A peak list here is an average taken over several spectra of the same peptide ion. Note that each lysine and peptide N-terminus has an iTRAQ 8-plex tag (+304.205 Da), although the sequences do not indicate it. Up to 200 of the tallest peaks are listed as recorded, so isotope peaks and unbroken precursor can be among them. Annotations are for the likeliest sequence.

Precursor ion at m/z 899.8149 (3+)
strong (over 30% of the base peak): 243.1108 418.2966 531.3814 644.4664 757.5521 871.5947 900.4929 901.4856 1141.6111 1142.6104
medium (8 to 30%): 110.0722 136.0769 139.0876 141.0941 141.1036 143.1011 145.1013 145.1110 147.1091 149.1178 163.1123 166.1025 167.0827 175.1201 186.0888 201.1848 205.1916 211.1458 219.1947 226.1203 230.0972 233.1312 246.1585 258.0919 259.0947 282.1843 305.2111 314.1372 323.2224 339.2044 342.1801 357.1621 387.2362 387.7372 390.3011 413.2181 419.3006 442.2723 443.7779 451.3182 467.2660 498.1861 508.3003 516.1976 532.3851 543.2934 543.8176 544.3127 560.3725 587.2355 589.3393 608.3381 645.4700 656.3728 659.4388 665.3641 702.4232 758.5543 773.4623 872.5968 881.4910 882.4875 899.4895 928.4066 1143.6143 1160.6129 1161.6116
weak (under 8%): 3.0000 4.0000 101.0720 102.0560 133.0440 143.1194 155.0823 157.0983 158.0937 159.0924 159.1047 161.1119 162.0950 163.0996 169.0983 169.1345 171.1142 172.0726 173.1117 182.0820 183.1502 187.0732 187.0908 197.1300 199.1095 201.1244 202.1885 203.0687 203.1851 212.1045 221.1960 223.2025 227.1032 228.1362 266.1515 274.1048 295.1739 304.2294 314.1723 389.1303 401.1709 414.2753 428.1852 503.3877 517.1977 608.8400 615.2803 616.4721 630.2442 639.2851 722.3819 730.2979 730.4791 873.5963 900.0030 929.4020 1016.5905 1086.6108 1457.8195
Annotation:
- 175.1201: y1
- 246.1585: y2
- 543.2934: y5
- 656.3728: y6
- 881.4910: y8
- 1141.6111: y10
- 442.2723: b1
- 589.3393: b2
- 295.1739: b2++
- 702.4232: b3
- 773.4623: b4
- 387.2362: b4++
- 443.7779: b5++
- 508.3003: b6++
- 1086.6108: b7
- 543.8176: b7++
- 608.3381: b8++
- 665.3641: b9++
- 722.3819: b10++
- 158.0937: y1-NH3
- 414.2753: a1
- 282.1843: LPA internal
- 314.1723: ALE internal
- 339.2044: PQL internal
- 342.1801: NNL internal
- 101.0720: imm(Q)
- 102.0560: imm(E)
- 110.0722: imm(H)
- 136.0769: imm(Y)
- 305.2111: whole tag
- 387.7372: b4++ M+1
- 544.3127: b7++ M+1
- 608.8400: b8++ M+1
- 882.4875: y8 M+1
- 1142.6104: y10 M+1
- 1143.6143: y10 M+2
Top candidate: HFLALEAENNLPYPQLPAEAR (prob. 0.99)
PTMs: only the fixed ones
Chemical formula: C116[13C]7H189N32[15N]O35
Calculated monoisotopic mass: 2696.4229 Da
Share of listed intensity explained: 31%
Bond coverage: 16 of 20
Species: Escherichia coli

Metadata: Derived from Escherichia coli. Fragmentation: HCD.